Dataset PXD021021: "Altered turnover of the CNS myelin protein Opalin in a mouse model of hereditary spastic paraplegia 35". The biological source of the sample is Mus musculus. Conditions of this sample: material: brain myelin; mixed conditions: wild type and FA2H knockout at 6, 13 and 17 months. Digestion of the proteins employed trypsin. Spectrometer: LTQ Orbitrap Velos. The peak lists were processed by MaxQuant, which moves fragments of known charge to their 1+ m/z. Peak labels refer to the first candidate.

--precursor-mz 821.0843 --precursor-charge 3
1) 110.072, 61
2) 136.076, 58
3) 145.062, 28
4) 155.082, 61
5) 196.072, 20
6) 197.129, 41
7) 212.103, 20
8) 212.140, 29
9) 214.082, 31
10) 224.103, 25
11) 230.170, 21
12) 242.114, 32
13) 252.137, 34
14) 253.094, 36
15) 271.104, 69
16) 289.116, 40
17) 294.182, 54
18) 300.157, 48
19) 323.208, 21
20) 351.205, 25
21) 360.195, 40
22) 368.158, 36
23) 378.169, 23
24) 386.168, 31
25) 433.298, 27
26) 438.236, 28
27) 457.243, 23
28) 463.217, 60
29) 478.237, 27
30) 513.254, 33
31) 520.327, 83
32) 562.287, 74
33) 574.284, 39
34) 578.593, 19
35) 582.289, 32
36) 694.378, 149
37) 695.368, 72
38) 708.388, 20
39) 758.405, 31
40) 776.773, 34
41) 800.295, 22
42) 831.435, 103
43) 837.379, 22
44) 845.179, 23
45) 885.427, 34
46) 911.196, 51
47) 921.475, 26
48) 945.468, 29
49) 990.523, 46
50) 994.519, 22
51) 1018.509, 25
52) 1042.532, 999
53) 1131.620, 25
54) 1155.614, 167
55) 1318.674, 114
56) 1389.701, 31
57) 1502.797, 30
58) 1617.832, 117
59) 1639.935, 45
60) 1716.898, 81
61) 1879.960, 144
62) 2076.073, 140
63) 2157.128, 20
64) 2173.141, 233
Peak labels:
* 110.07 = Imm-H
* 136.08 = Imm-Y
* 145.06 = b2
* 155.08 = internal GP
* 197.13 = internal PV
* 212.10 = internal PN
* 214.08 = b3-H2O
* 224.10 = internal SGP-H2O
* 230.17 = tag ion
* 242.11 = internal SGP
* 252.14 = internal GPP
* 271.10 = b4-H2O
* 289.12 = b4
* 294.18 = internal PPV
* 300.16 = internal DLA
* 351.21 = internal GPPV
* 360.20 = internal PVY
* 368.16 = b5-H2O
* 378.17 = internal YVD
* 386.17 = b5
* 433.30 = y2
* 457.24 = internal PPVY
* 463.22 = internal DLAY
* 513.25 = y7-NH3^2+
* 520.33 = y3
* 574.28 = internal PVYVD
* 582.29 = b7
* 694.38 = y4
* 695.37 = y10^2+
* 831.44 = y5
* 945.47 = y6
* 1042.53 = y7
* 1155.61 = y8
* 1318.67 = y9
* 1389.70 = y10
* 1502.80 = y11
* 1617.83 = y12
* 1716.90 = y13
* 1879.96 = y14
* 2076.07 = y16
* 2173.14 = y17
Peptide call: GSSGPPVYVDLAYIPNHC[Propionamide]SGK[TMT6plex] - 99%
Modified residues: propionamide on C18 and a TMT 6/10/11-plex tag on K21 | Intensity explained: 83% | Protein's organism: Mus musculus | Order not shown by the fragments: G1-S2, S3-G4, P6-V7, G20-K21